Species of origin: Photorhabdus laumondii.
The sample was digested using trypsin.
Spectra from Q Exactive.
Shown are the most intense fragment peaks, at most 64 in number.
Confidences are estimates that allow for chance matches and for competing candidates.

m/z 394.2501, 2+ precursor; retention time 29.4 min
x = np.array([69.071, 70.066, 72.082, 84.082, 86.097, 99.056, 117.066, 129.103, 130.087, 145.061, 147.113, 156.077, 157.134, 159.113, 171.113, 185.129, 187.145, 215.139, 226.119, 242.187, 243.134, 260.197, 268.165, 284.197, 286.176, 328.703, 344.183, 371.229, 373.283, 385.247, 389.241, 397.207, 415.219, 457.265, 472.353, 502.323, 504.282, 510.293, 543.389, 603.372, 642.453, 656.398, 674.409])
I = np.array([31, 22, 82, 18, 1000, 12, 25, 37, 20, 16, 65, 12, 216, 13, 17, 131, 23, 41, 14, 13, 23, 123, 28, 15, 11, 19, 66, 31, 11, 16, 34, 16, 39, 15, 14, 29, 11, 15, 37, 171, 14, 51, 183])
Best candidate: IATLELK [very high, 99%]
Theoretical neutral mass: 786.4851 Da
Precursor error: +0.7 ppm
Backbone bonds with an ion: 6 of 6
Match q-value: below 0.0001
Species: Photorhabdus laumondii
Interpreted peaks:
| m/z | ion |
|---|---|
| 84.082 | K-NH3 immonium |
| 86.097 | L/I immonium |
| 129.103 | y1-H2O |
| 130.087 | y1-NH3 |
| 147.113 | y1 |
| 157.134 | a2 |
| 185.129 | b2 |
| 187.145 | internal TL-CO |
| 215.139 | internal TL |
| 242.187 | y2-H2O |
| 243.134 | internal LE |
| 260.197 | y2 |
| 268.165 | b3-H2O |
| 286.176 | b3 |
| 328.703 | y6-H2O(2+) |
| 344.183 | internal TLE |
| 371.229 | y3-H2O |
| 385.247 | precursor-H2O(2+) |
| 389.241 | y3 |
| 415.219 | internal ATLE |
| 457.265 | internal TLEL |
| 502.323 | y4 |
| 510.293 | b5-H2O |
| 603.372 | y5 |
| 656.398 | y6-H2O |
| 674.409 | y6 |